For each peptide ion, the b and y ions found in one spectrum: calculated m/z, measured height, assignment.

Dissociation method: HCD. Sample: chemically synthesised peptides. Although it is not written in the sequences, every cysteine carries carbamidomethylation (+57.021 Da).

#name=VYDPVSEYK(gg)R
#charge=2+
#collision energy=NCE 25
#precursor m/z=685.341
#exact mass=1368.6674
mass	I(rel)	annotation
992.5160	100	y7
496.7616	90	y7²⁺
1107.5430	56	y8
796.3948	52	y5
554.2751	51	y8²⁺
378.1660	35	b3
263.1390	18	b2
580.3202	10	y3
635.8068	10	y9²⁺
709.3628	10	y4
895.4632	10	y6
574.2871	7	b5
475.2187	5	b4
175.1190	4	y1
417.2568	4	y2
1270.6062	4	y9
448.2352	2	y6²⁺
790.3618	2	b7
1195.5630	1	b9

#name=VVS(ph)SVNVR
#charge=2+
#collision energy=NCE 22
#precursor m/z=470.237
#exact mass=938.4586
mass	I(rel)	annotation
741.3291	100	y6
199.1441	44	b2
420.7024	30	y7²⁺
574.3307	16	y5
388.2303	10	y3
366.1425	8	b3
487.2987	8	y4
175.1190	5	y1
840.3975	5	y7
274.1874	3	y2

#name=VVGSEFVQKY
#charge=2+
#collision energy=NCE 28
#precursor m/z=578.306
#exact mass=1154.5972
mass	I(rel)	annotation
957.4677	100	y8
199.1441	34	b2
1056.5360	12	y9
310.1761	11	y2
438.2347	8	y3
684.3715	8	y5
900.4462	6	y7
528.7717	5	y9²⁺
537.3031	5	y4
813.4141	5	y6
256.1656	4	b3
619.3086	4	b6
182.0812	3	y1
718.3770	2	b7
846.4356	2	b8
343.1976	1	b4
472.2402	1	b5

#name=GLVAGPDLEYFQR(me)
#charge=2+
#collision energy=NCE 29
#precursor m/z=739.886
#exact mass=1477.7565
mass	I(rel)	annotation
1138.5527	100	y9
1081.5312	81	y8
1209.5898	62	y10
270.1812	46	b3
541.2693	38	y8²⁺
756.3675	32	y5
627.3250	30	y4
171.1128	23	b2
569.7800	21	y9²⁺
869.4516	21	y6
605.2986	18	y10²⁺
464.2616	11	y3
984.4785	11	y7
341.2183	8	b4
398.2398	7	b5
654.8328	6	y11²⁺
189.1346	5	y1
317.1932	4	y2
1308.6583	4	y11

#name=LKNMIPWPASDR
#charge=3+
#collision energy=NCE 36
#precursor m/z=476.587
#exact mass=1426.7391
mass	I(rel)	annotation
545.2678	100	y5
448.2150	26	y4
175.1190	22	y1
273.1375	14	y5²⁺
377.1779	10	y3
828.3999	9	y7
487.2697	7	b4
600.3538	5	b5
697.4066	4	b6
731.3471	4	y6
242.1863	3	b2
356.2292	3	b3
290.1459	2	y2
471.2456	2	y8²⁺
442.2466	1	b7²⁺

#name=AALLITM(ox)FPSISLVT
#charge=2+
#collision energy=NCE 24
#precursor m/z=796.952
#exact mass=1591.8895
mass	I(rel)	annotation
482.3337	100	b5
369.2496	80	b4
219.1339	64	y2
877.4852	54	b8
256.1656	45	b3
1261.6860	43	b12
730.4167	29	b7
1174.6541	26	b11
716.4189	21	y7
1374.7701	20	b13
1061.5699	18	b10
1111.5704	17	y10
583.3813	14	b6
863.4873	13	y8
974.5380	13	b9
419.2500	8	y4
120.0655	7	y1
1224.6544	4	y11

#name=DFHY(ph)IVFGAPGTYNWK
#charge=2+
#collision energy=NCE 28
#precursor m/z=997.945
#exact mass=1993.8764
mass	I(rel)	annotation
865.4203	100	y7
643.1912	71	b4
855.3437	67	b6
1140.5472	54	y10
756.2753	53	b5
993.4789	49	y9
1130.4707	45	b9
400.1616	29	b3
1239.6157	28	y11
866.8978	26	y14²⁺
1002.4121	25	b7
1059.4336	20	b8
1352.6997	19	y12
447.2350	15	y3
610.2984	15	y4
1595.7294	15	y13
940.4320	7	y15²⁺
333.1921	6	y2
936.4574	6	y8
147.1128	5	y1

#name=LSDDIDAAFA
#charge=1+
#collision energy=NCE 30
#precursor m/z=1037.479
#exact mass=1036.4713
mass	I(rel)	annotation
431.1772	100	b4
201.1234	24	b2
730.3254	23	b7
659.2883	21	b6
316.1503	18	b3
801.3625	16	b8
544.2613	15	b5
237.1234	14	y2

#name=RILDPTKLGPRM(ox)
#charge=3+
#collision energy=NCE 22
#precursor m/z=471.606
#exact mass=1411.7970
mass	I(rel)	annotation
458.2577	100	y8²⁺
498.3035	63	b4
476.2286	16	y4
589.3126	13	y5
696.4039	9	b6
469.2951	8	b8²⁺
359.2074	4	y6²⁺
419.2071	3	y3
295.1600	2	y5²⁺
497.8058	2	b9²⁺
717.4076	2	y6
824.4988	2	b7
412.7531	1	b7²⁺